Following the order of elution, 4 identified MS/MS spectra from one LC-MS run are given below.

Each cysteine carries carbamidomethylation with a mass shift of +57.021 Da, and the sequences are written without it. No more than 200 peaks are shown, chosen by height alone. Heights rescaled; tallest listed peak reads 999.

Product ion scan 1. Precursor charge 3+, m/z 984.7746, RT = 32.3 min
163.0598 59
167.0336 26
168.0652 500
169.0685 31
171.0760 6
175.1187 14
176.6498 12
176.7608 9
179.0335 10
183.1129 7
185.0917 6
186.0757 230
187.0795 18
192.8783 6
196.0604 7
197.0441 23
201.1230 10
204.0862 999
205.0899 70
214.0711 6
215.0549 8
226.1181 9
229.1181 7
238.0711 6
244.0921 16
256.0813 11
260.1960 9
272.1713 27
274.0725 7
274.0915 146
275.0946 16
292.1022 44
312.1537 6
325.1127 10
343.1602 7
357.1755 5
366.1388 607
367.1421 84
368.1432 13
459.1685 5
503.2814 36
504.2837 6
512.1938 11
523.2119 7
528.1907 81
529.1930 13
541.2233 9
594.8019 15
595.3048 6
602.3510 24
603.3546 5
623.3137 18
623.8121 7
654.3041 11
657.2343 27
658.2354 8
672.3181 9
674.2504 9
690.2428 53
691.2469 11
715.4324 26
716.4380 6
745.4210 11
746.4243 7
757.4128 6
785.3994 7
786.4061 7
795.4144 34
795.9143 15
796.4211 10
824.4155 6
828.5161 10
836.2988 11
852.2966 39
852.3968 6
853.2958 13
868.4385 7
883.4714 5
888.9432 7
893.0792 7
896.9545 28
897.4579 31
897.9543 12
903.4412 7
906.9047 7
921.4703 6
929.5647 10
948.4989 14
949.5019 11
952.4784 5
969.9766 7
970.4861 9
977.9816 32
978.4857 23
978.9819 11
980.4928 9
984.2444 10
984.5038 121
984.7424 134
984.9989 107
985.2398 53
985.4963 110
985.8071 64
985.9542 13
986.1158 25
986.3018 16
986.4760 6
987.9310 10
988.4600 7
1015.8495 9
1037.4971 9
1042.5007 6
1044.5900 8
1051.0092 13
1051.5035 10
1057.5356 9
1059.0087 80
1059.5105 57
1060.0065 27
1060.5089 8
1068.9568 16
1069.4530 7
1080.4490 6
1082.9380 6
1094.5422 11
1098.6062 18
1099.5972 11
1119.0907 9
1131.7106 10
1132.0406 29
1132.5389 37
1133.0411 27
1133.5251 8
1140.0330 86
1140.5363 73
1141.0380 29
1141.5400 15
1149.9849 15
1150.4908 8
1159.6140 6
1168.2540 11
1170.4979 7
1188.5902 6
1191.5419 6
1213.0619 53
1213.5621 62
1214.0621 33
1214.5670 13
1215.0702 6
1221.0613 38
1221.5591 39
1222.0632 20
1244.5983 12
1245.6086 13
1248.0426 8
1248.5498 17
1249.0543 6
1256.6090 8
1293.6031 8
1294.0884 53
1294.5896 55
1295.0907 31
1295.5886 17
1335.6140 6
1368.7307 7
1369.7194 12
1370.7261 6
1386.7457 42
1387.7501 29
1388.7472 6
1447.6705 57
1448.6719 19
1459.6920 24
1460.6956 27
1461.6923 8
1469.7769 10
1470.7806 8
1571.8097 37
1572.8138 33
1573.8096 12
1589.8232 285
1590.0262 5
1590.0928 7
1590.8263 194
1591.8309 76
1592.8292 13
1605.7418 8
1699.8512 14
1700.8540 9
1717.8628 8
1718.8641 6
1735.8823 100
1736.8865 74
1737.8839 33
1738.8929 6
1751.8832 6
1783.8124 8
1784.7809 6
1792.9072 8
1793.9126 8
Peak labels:
- y4, 503.2814
- y5 +V, 602.3510
- y6 +L, 715.4324
- y7 +L, 828.5161
- y8 +T, 929.5647
- b6-H2O, 654.3041
- a2, 201.1230
- ox HexNAc-2H2O, 168.0652
- ox HexNAc-H2O, 186.0757
- ox HexNAc, 204.0862
- ox HexHexNAc, 366.1388
- ox HexHexNAcFuc, 512.1938
- ox Hex2HexNAc, 528.1907
- Y1++, 795.4144
- Y2++, 896.9545
- Y3++, 977.9816
- Y4++, 1059.0087
- Y5++, 1140.0330
- Y0, 1386.7457
- Y1, 1589.8232
- Y1+Fuc, 1735.8823
- internal NE, 244.0921
- internal VNE, 343.1602
- internal NEL, 357.1755
- ox HexNAc-2H2O isotope, 169.0685
- ox HexNAc-H2O isotope, 187.0795
- ox HexNAc isotope, 205.0899
- ox HexHexNAc isotope, 367.1421
- ox HexHexNAc 2nd isotope, 368.1432
- y4 isotope, 504.2837
- ox Hex2HexNAc isotope, 529.1930
- y5 isotope, 603.3546
- y6 isotope, 716.4380
- Y1++ isotope, 795.9143
- Y1++ 2nd isotope, 796.4211
- Y2++ isotope, 897.4579
- Y2++ 2nd isotope, 897.9543
- Y3++ isotope, 978.4857
- Y3++ 2nd isotope, 978.9819
- Y4++ isotope, 1059.5105
- Y4++ 2nd isotope, 1060.0065
- Y4++ 3rd isotope, 1060.5089
- Y5++ isotope, 1140.5363
- Y5++ 2nd isotope, 1141.0380
- Y5++ 3rd isotope, 1141.5400
- Y0 isotope, 1387.7501
- Y0 2nd isotope, 1388.7472
- Y1 isotope, 1590.8263
- Y1 2nd isotope, 1591.8309
- Y1 3rd isotope, 1592.8292
- Y1+Fuc isotope, 1736.8865
- Y1+Fuc 2nd isotope, 1737.8839
- Y1+Fuc 3rd isotope, 1738.8929
Sequence: EVNDTLLVNELK plus an N-glycan near 1566 Da; its composition is open (probable, 90%)
Precursor neutral mass: 2951.302 Da

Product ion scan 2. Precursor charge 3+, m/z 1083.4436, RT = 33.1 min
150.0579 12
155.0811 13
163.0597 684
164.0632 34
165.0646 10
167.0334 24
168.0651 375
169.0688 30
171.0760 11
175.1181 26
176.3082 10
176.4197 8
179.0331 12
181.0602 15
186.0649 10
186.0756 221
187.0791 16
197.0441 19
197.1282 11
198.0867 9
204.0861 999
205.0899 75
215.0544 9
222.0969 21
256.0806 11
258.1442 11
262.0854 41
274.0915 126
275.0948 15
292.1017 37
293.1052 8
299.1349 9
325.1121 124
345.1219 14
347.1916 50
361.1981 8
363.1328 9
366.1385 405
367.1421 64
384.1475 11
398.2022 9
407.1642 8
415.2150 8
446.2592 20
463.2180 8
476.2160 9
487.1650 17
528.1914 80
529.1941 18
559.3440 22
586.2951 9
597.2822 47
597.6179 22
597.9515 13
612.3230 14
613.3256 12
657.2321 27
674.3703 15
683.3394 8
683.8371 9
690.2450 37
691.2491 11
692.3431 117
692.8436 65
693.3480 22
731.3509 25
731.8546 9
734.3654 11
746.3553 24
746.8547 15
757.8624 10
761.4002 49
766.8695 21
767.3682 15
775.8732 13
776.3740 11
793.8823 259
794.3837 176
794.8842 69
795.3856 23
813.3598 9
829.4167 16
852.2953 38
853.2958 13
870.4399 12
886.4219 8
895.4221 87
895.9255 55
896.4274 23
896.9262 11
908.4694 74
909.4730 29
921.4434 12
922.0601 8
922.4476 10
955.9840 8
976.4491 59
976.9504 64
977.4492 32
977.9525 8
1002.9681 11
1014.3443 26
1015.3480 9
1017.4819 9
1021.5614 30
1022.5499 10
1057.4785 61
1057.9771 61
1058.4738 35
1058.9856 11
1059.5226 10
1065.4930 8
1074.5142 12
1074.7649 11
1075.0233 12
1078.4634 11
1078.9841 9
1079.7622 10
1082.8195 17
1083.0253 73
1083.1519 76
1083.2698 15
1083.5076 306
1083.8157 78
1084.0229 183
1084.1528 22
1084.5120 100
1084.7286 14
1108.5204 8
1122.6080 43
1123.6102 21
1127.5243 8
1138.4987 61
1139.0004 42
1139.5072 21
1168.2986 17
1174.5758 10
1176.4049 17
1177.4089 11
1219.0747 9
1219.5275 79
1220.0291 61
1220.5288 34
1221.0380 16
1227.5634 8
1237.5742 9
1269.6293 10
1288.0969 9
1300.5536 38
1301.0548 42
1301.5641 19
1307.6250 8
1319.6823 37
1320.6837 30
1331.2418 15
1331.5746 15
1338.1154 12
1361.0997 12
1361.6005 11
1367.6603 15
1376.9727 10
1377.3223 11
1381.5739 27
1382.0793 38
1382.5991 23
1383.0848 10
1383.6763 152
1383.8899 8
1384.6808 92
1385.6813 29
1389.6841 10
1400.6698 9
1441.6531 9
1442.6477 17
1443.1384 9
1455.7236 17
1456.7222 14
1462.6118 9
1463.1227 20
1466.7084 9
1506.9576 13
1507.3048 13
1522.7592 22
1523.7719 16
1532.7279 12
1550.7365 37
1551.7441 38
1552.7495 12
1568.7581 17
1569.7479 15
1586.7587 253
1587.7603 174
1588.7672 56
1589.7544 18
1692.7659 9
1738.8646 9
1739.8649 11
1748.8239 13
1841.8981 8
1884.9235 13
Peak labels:
- y3 +AEK, 347.1916
- y4 +V, 446.2592
- y5 +L, 559.3440
- y6 +D, 674.3703
- y7 +S, 761.4002
- y8 +F, 908.4694
- y9 +L, 1021.5614
- y10 +T, 1122.6080
- b2 +NM(+15.99), 262.0854
- y2-H2O, 258.1442
- b2-CH4SO, 198.0867
- b3-CH4SO, 299.1349
- b3-H2O, 345.1219
- ox HexNAc-2H2O, 168.0651
- ox HexNAc-H2O, 186.0756
- ox HexNAc, 204.0861
- ox HexHexNAc, 366.1385
- ox Hex2HexNAc, 528.1914
- Y2+++, 597.2822
- Y0++, 692.3431
- Y1++, 793.8823
- Y2++, 895.4221
- Y3++, 976.4491
- Y4++, 1057.4785
- Y5++, 1138.4987
- Y0, 1383.6763
- Y1, 1586.7587
- internal SDLV, 415.2150
- internal LFSD, 463.2180
- ox HexNAc-2H2O isotope, 169.0688
- ox HexNAc-H2O isotope, 187.0791
- ox HexNAc isotope, 205.0899
- ox HexHexNAc isotope, 367.1421
- ox Hex2HexNAc isotope, 529.1941
- Y2+++ isotope, 597.6179
- Y2+++ 2nd isotope, 597.9515
- Y0++ isotope, 692.8436
- Y0++ 2nd isotope, 693.3480
- Y1++ isotope, 794.3837
- Y1++ 2nd isotope, 794.8842
- Y1++ 3rd isotope, 795.3856
- Y2++ isotope, 895.9255
- Y2++ 2nd isotope, 896.4274
- Y2++ 3rd isotope, 896.9262
- y8 isotope, 909.4730
- Y3++ isotope, 976.9504
- Y3++ 2nd isotope, 977.4492
- Y3++ 3rd isotope, 977.9525
- Y4++ isotope, 1057.9771
- Y4++ 2nd isotope, 1058.4738
- y10 isotope, 1123.6102
- Y5++ isotope, 1139.0004
- Y5++ 2nd isotope, 1139.5072
- Y0 isotope, 1384.6808
- Y0 2nd isotope, 1385.6813
- Y1 isotope, 1587.7603
- Y1 2nd isotope, 1588.7672
Sequence: NM(+15.99)TLFSDLVAEK carrying about 1865 Da of N-glycan of unsettled composition (probable, 90%)
Precursor neutral mass: 3247.309 Da

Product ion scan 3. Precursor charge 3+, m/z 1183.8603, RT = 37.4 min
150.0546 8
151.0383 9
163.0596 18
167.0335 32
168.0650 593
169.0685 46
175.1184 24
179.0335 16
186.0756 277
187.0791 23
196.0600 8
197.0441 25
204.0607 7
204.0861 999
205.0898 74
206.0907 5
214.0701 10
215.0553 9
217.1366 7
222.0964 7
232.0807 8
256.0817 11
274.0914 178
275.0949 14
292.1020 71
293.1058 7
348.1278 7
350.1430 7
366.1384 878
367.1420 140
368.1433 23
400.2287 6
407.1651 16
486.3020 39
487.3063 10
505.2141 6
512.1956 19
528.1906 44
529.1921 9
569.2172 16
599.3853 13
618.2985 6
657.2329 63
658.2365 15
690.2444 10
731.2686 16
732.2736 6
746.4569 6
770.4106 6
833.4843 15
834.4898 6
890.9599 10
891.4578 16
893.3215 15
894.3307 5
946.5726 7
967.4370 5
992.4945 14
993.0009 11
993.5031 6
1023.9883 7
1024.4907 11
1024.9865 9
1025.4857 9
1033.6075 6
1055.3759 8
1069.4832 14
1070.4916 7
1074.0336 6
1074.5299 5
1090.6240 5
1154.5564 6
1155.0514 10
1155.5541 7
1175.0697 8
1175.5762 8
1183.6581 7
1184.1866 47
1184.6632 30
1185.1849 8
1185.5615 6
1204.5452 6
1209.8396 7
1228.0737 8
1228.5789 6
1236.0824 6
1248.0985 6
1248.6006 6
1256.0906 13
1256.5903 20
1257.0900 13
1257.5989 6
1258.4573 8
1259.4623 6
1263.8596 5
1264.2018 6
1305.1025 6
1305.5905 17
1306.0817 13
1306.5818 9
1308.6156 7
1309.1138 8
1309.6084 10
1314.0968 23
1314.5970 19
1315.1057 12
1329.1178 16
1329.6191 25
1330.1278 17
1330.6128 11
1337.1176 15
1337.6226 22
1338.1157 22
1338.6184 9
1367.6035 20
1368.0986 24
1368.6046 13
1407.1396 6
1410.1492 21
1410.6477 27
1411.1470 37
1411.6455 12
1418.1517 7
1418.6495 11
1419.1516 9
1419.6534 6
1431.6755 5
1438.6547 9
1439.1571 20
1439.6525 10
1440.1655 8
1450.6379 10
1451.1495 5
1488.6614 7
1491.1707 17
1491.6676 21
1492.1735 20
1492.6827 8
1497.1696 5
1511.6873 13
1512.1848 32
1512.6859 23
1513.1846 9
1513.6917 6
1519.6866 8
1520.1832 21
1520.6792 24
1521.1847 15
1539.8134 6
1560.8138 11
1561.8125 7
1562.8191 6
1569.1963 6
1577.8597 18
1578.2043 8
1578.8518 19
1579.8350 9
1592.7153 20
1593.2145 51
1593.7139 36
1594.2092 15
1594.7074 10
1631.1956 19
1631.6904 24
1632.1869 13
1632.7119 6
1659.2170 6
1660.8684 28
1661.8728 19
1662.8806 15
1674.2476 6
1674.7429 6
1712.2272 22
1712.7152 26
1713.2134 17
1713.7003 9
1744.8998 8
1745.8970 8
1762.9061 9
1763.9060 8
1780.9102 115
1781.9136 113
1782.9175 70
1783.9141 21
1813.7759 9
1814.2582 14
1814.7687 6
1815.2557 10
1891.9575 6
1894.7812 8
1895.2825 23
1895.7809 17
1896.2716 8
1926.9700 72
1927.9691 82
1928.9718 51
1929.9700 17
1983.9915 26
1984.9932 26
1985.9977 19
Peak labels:
- y1 +R, 175.1184
- y4 +PTL, 486.3020
- y5 +L, 599.3853
- y7 +SF, 833.4843
- ox HexNAc-2H2O, 168.0650
- ox HexNAc-H2O, 186.0756
- ox HexNAc, 204.0861
- ox HexHexNAc, 366.1384
- ox HexHexNAcFuc, 512.1956
- ox Hex2HexNAc, 528.1906
- Y2++, 992.4945
- Y0, 1577.8597
- Y1, 1780.9102
- Y1+Fuc, 1926.9700
- Y2, 1983.9915
- ox HexNAc-2H2O isotope, 169.0685
- ox HexNAc-H2O isotope, 187.0791
- ox HexNAc isotope, 205.0898
- ox HexNAc 2nd isotope, 206.0907
- ox HexHexNAc isotope, 367.1420
- ox HexHexNAc 2nd isotope, 368.1433
- y4 isotope, 487.3063
- ox Hex2HexNAc isotope, 529.1921
- y7 isotope, 834.4898
- Y2++ isotope, 993.0009
- Y2++ 2nd isotope, 993.5031
- Y0 isotope, 1578.8518
- Y1 isotope, 1781.9136
- Y1 2nd isotope, 1782.9175
- Y1 3rd isotope, 1783.9141
- Y1+Fuc isotope, 1927.9691
- Y1+Fuc 2nd isotope, 1928.9718
- Y1+Fuc 3rd isotope, 1929.9700
- Y2 isotope, 1984.9932
- Y2 2nd isotope, 1985.9977
Sequence: MIENGSLSFLPTLR plus an N-glycan near 1972 Da; its composition is open (probable, 90%)
Precursor neutral mass: 3548.559 Da

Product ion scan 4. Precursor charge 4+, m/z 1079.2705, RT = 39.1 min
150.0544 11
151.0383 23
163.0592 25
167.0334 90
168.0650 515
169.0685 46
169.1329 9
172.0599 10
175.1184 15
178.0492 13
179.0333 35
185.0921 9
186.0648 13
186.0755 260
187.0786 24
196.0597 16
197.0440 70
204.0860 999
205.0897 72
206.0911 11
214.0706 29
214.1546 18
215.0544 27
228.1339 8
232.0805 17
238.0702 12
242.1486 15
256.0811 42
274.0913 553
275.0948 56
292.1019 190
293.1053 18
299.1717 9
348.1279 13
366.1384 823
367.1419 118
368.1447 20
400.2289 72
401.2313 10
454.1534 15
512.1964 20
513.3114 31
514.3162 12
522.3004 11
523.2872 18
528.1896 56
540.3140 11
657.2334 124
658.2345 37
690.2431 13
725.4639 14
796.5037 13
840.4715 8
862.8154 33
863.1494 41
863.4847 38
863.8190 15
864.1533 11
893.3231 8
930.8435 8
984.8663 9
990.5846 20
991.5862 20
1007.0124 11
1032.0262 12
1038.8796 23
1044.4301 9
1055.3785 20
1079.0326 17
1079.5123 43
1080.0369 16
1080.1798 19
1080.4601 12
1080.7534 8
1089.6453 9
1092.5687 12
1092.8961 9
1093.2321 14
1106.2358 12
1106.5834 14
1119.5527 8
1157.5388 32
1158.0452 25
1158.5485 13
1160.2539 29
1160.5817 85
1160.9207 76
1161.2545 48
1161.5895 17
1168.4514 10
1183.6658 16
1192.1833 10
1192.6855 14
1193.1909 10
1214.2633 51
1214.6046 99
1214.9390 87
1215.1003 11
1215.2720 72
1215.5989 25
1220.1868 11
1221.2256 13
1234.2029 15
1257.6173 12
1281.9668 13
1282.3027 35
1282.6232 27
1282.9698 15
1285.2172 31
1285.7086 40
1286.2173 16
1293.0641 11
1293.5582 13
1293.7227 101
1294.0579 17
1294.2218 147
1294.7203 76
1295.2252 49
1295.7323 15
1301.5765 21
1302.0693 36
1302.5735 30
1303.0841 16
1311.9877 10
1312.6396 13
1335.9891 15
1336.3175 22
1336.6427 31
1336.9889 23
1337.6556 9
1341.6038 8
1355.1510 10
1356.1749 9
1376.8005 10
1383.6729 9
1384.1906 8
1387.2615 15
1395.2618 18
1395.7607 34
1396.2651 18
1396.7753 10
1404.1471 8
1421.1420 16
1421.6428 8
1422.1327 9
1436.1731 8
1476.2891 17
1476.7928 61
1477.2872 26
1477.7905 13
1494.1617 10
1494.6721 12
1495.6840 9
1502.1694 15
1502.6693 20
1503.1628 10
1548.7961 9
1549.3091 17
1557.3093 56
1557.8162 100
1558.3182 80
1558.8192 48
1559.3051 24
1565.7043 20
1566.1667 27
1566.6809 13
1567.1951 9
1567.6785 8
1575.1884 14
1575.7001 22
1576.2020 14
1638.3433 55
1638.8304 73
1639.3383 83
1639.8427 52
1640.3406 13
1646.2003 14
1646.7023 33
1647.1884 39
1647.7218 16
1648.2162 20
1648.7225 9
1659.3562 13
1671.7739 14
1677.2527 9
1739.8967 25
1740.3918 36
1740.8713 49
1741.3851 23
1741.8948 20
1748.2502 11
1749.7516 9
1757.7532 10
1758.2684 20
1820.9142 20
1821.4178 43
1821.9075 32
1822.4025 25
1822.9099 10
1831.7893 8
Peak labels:
- y1 +R, 175.1184
- y4 +PAG, 400.2289
- y5 +L, 513.3114
- y7 +LV, 725.4639
- y8 +A, 796.5037
- y10 +GH, 990.5846
- b2 +QL, 242.1486
- b5 +INA, 540.3140
- b5-H2O, 522.3004
- b5-NH3, 523.2872
- a2, 214.1546
- ox HexNAc-2H2O, 168.0650
- ox HexNAc-H2O, 186.0755
- ox HexNAc, 204.0860
- ox HexHexNAc, 366.1384
- ox HexHexNAcFuc, 512.1964
- ox Hex2HexNAc, 528.1896
- Y1+++, 862.8154
- Y5+++, 1092.5687
- Y1++, 1293.7227
- Y2++, 1395.2618
- Y3++, 1476.2891
- Y4++, 1557.3093
- Y5++, 1638.3433
- internal IN, 228.1339
- internal INA, 299.1717
- ox HexNAc-2H2O isotope, 169.0685
- ox HexNAc-H2O isotope, 187.0786
- ox HexNAc isotope, 205.0897
- ox HexNAc 2nd isotope, 206.0911
- ox HexHexNAc isotope, 367.1419
- ox HexHexNAc 2nd isotope, 368.1447
- y4 isotope, 401.2313
- y5 isotope, 514.3162
- Y1+++ isotope, 863.1494
- Y1+++ 2nd isotope, 863.4847
- Y1+++ 3rd isotope, 863.8190
- y10 isotope, 991.5862
- Y5+++ isotope, 1092.8961
- Y5+++ 2nd isotope, 1093.2321
- Y1++ isotope, 1294.2218
- Y1++ 2nd isotope, 1294.7203
- Y1++ 3rd isotope, 1295.2252
- Y2++ isotope, 1395.7607
- Y2++ 2nd isotope, 1396.2651
- Y2++ 3rd isotope, 1396.7753
- Y4++ isotope, 1557.8162
- Y4++ 2nd isotope, 1558.3182
- Y4++ 3rd isotope, 1558.8192
Sequence: QLINALQINNTAVGHALVLPAGR with an N-glycan of about 1931 Da, composition not settled (probable, 90%)
Precursor neutral mass: 4313.053 Da

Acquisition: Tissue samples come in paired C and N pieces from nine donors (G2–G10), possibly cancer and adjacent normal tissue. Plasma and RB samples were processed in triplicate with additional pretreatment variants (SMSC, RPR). Protease for the digest: trypsin. The technique used to fragment the peptides was HCD.